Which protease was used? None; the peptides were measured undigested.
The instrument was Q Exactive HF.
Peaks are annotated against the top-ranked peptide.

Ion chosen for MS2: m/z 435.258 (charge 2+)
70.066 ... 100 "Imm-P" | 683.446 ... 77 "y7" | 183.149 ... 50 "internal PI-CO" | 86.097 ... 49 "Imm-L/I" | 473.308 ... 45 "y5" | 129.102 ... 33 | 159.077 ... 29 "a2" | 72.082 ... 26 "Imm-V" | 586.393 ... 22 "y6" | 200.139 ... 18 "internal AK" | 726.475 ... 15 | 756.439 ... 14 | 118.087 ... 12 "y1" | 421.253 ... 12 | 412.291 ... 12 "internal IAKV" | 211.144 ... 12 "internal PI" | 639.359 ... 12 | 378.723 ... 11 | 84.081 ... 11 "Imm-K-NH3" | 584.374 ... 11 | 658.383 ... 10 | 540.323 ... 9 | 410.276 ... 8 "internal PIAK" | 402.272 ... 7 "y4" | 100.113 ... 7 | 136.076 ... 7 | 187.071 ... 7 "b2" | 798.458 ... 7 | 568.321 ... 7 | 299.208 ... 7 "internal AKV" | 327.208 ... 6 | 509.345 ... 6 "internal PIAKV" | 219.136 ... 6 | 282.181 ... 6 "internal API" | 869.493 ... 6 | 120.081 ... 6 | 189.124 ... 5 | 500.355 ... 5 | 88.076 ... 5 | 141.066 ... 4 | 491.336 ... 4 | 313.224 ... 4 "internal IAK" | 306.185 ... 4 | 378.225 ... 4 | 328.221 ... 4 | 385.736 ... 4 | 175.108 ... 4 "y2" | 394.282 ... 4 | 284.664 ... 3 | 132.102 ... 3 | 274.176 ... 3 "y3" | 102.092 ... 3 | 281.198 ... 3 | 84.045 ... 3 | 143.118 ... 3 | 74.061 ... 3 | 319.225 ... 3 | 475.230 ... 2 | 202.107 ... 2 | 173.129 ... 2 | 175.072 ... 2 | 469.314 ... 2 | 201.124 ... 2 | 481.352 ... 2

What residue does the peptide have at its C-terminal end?
Valine, i.e. V.

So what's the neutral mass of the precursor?
868.501 Da. Working: subtract the proton mass 1.00728 from the m/z, then multiply by 2.

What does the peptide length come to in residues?
The peptide has 9 residues.

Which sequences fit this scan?
DAPIAKVGV (prob. 99%)

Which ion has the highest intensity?
The ion Imm-P gives the peak at m/z 70.066; it corresponds to the immonium ion of proline.

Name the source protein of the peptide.
LIM domain and actin-binding protein 1 (LIMA1, Q9UHB6), residues 495 to 503.

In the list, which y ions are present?
y1, y2, y3, y4, y5, y6 and y7.

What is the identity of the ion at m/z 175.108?
For m/z 175.108, the assignment is y2: the last 2 residues (GV), charge 1+.